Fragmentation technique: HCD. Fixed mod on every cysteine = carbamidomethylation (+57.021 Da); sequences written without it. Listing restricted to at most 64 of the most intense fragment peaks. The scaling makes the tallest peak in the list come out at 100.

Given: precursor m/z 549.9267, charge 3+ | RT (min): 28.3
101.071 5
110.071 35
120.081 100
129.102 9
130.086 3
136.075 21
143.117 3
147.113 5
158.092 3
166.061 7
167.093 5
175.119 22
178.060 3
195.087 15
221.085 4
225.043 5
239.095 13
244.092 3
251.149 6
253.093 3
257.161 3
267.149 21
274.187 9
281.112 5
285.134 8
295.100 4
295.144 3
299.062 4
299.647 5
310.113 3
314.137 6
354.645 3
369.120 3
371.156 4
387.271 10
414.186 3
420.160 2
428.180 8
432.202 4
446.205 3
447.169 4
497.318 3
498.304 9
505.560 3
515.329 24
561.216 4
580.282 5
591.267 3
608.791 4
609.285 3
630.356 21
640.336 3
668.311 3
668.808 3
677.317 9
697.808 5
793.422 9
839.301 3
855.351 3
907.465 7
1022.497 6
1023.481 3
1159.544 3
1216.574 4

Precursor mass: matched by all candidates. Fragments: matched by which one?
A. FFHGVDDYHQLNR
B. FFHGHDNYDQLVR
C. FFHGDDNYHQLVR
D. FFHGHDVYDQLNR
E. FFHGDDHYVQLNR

FFHGHDNYDQLVR, choice B.

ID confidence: high
Matched peaks: 175.119 = y1+, 274.187 = y2+, 387.271 = y3+, 515.329 = y4+, 630.356 = y5+, 793.422 = y6+, 907.465 = y7+, 1022.497 = y8+, 1159.544 = y9+, 580.282 = y9++, 1216.574 = y10+, 608.791 = y10++, 677.317 = y11++, 295.144 = b2+, 432.202 = b3+, 371.156 = b6++, 855.351 = b7+, 428.180 = b7++, 158.092 = y1-NH3+, 257.161 = y2-NH3+, 497.318 = y4-H2O+, 498.304 = y4-NH3+, 668.311 = y11-H2O++, 668.808 = y11-NH3++, 267.149 = a2+, 167.093 = internal-HG-CO, 195.087 = internal-HG, 244.092 = internal-DQ, 253.093 = internal-HD, 285.134 = internal-FH, 310.113 = internal-GHD, 101.071 = imm. Q, 110.071 = imm. H, 120.081 = imm. F, 136.075 = imm. Y